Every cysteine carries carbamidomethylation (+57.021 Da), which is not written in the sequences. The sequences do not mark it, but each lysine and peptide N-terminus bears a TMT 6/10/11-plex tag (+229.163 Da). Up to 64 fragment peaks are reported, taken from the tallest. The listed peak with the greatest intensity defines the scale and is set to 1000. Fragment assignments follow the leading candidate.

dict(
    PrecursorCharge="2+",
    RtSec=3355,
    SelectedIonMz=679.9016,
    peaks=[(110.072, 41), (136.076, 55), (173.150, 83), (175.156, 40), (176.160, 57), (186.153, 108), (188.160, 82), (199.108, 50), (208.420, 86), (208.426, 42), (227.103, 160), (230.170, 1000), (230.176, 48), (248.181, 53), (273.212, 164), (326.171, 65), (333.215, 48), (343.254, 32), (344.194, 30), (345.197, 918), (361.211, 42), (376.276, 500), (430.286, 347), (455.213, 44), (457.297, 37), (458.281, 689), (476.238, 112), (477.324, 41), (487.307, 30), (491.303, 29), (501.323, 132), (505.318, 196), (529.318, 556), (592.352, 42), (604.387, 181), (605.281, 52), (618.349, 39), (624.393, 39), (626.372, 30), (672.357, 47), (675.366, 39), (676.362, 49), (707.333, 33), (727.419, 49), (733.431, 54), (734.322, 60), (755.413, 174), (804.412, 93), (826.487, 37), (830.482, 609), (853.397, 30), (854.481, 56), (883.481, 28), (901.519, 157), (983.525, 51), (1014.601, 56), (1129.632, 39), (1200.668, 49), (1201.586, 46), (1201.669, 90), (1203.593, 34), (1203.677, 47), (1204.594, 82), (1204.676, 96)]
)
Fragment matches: {"int. PE-CO": 199.108, "int. PE": 227.103, "tag ion": 230.170, "int. PEV": 326.171, "b1+": 345.197, "y1+": 376.276, "a2+": 430.286, "int. PEVE": 455.213, "b2+": 458.281, "y2-H2O+": 487.307, "a3+": 501.323, "y2+": 505.318, "b3+": 529.318, "y3+": 604.387, "b4+": 626.372, "a5+": 727.419, "y4+": 733.431, "b5+": 755.413, "a6+": 826.487, "y5+": 830.482, "b6+": 854.481, "y6+": 901.519, "b7+": 983.525, "y7+": 1014.601}
Call: DLAPEVEK [confident]
Molecular formula: C55[13C]8H105N11[15N]2O19
Error: +2.0 ppm
Bonds covered: 7 of 7
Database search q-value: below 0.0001
Neutral mass: 1357.789 Da

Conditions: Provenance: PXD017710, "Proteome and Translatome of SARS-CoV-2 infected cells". Material from Homo sapiens was analysed. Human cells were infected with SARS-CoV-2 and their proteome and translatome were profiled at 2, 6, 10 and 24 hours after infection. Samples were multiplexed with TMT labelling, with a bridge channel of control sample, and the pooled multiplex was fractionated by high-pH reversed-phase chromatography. The sample: run type: fraction series; material: cells; fraction: 2. Protease for the digest: trypsin. The mass spectrometer used was Q Exactive HF, with HCD as the fragmentation method.